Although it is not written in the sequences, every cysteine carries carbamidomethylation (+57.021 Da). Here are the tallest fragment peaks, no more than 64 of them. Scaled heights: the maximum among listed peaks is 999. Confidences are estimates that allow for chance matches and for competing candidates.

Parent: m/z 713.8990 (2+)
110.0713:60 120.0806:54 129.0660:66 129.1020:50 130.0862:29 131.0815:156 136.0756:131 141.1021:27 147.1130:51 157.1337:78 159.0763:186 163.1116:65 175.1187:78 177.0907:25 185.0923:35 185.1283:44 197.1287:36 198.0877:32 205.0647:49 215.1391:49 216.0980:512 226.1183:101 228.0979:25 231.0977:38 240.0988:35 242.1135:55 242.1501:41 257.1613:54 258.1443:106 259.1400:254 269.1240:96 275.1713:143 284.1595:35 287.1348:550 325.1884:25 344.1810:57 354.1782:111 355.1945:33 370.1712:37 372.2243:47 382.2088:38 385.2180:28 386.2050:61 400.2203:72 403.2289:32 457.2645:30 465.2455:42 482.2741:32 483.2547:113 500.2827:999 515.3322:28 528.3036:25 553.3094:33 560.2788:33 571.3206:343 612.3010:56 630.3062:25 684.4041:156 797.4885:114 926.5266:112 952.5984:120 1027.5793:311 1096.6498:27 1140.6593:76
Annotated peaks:
ion	m/z
y1	147.1130
y2	275.1713
y3	403.2289
y4	500.2827
y5	571.3206
y6	684.4041
y7	797.4885
y8	926.5266
y9	1027.5793
y10	1140.6593
b2	159.0763
b3	216.0980
b4	287.1348
b5	400.2203
b7	630.3062
y1-H2O	129.1020
y1-NH3	130.0862
y2-H2O	257.1613
y2-NH3	258.1443
y3-H2O	385.2180
y3-NH3	386.2050
y4-H2O	482.2741
b3-H2O	198.0877
b4-H2O	269.1240
b5-H2O	382.2088
b6-H2O	483.2547
b7-H2O	612.3010
a2	131.0815
a4	259.1400
a5	372.2243
int(AG)	129.0660
int(AI-CO)	157.1337
int(AI)	185.1283
int(IT-H2O)	197.1287
int(IT)	215.1391
int(PQ)	226.1183
int(TE)	231.0977
int(GAI)	242.1501
int(ITE)	344.1810
int(PQQ)	354.1782
int(ITEL)	457.2645
Best candidate: SAGAITELLAPQQK 99%
Modified residues: none
Chemical formula: C62H107N17O21
Calculated mass: 1425.7827 Da
Precursor mass error: +0.5 ppm
Intensity explained: 84%
Bond coverage: 12 of 13
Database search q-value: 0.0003

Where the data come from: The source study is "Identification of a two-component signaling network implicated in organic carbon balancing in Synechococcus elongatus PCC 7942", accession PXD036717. Sample species: Synechococcus elongatus PCC 7942 = FACHB-805. Enzymatic digestion was performed using trypsin. The mass spectrometer used for acquisition was Q Exactive. Peaks come from MaxQuant's processed lists, in which most multiply charged fragments are given as 1+.